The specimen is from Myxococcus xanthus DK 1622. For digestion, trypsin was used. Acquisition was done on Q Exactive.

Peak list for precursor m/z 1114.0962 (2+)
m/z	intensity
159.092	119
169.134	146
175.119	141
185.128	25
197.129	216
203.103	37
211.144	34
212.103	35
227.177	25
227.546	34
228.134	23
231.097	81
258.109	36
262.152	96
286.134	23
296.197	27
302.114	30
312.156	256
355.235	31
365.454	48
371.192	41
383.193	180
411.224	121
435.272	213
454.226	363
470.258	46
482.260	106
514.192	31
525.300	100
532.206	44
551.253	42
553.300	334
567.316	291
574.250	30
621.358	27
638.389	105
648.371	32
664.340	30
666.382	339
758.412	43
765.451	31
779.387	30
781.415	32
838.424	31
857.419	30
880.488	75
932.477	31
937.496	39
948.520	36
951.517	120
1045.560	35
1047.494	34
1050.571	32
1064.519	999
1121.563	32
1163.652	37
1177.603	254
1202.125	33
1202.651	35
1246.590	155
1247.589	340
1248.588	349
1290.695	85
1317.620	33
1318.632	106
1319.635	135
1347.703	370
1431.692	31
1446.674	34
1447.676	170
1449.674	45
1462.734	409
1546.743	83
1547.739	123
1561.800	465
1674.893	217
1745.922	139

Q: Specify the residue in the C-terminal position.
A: Residue: arginine (R).

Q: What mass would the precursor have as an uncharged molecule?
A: 2226.178 Da, which is the difference m/z − 1.00728 multiplied by 2.

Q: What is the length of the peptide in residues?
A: It has 22 residues.

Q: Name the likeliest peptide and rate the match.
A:
1. VPVDAAIVDGLLPGMTGADFIR - 99%

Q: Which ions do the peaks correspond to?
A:
a(2): 169.13
y(1): 175.12
internal-AI: 185.13
b(2): 197.13
internal-LP: 211.14
internal-LL: 227.18
internal-DAA: 258.11
b(3): 296.20
internal-PVD: 312.16
internal-AAIV: 355.24
internal-DAAI: 371.19
internal-PVDA: 383.19
b(4): 411.22
y(3): 435.27
internal-PVDAA: 454.23
b(5): 482.26
a(6): 525.30
b(6): 553.30
internal-PVDAAI: 567.32
a(7): 638.39
b(7)-H2O: 648.37
b(7): 666.38
b(8): 765.45
y(15)^2+: 781.42
b(9): 880.49
b(10): 937.50
y(10)-NH3: 1047.49
b(11): 1050.57
y(10): 1064.52
b(12): 1163.65
y(11): 1177.60
y(12): 1290.70
y(13): 1347.70
y(14): 1462.73
y(15): 1561.80
y(16): 1674.89
y(17): 1745.92
Apparently also in the isolation window: TEWDFVEAPSQMLEEWAR [z=2] - b(2) 231.10, b(4) 532.21, y(10) 1246.59, y(11) 1317.62, y(12) 1446.67